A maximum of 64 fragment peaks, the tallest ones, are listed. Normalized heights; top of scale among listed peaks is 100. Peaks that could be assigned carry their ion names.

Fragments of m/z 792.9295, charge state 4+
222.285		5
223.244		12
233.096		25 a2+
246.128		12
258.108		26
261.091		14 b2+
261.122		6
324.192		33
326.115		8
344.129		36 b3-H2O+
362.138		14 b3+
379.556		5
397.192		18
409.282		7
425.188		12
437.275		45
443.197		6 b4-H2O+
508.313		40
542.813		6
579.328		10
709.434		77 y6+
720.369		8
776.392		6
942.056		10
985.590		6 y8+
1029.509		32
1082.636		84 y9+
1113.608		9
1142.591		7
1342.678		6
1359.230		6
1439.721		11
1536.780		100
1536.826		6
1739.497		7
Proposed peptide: EMTVQELIDEVKAQTKDKPYLPLNLPR
Est. probability: 0.60
Next best: none in contention

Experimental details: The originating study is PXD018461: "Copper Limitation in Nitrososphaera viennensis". Species: Nitrososphaera viennensis EN76. Cleavage enzyme: trypsin. Data acquired on Q Exactive Plus. Where isotope peaks gave a fragment's charge, it was converted to its singly charged m/z.